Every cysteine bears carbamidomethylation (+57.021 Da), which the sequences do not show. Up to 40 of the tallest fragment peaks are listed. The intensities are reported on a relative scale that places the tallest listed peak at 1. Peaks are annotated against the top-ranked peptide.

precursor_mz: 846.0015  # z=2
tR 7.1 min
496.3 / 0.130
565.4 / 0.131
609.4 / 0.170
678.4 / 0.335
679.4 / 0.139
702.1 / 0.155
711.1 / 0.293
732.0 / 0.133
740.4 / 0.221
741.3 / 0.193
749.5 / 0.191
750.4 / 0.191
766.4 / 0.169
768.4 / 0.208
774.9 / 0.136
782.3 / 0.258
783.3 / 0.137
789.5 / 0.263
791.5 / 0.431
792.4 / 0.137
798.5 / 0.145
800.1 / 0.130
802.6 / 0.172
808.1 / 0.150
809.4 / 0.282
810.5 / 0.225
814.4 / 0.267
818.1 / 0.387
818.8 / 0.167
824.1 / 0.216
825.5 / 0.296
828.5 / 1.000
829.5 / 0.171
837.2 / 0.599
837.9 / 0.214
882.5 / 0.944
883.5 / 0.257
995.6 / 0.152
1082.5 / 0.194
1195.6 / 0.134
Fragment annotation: 882.5: y7; 837.2: precursor-H2O²⁺; 791.5: b8-H2O; 678.4: y5; 825.5: y6; 809.4: b8; 883.5: y7 iso1; 1082.5: y9; 609.4: b6; 995.6: b10-H2O or y8; 679.4: y5 iso1; 792.4: b8-H2O iso1; 1195.6: y10; 496.3: b5
Match: VLLGLLSLGFENFIR
Posterior probability: 0.90
Runners-up: none close
Formula: C81H131N19O20
Monoisotopic mass: 1689.9818 Da
Mass error: +3.9 ppm
Cleavages seen: 5 of 14
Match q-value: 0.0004
Neutral mass: 1689.988 Da
Stretches of unproven order: V1-L5, S7-L8, E11-R15

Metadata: Experimental condition: run type: standard; material: synthetic tryptic peptide pool. Fragment spectra were generated by CID and measured on Orbitrap Fusion ETD. Low-resolution MS/MS; allow 0.5 m/z on fragment masses. No biological sample was used; the peptides were synthesised.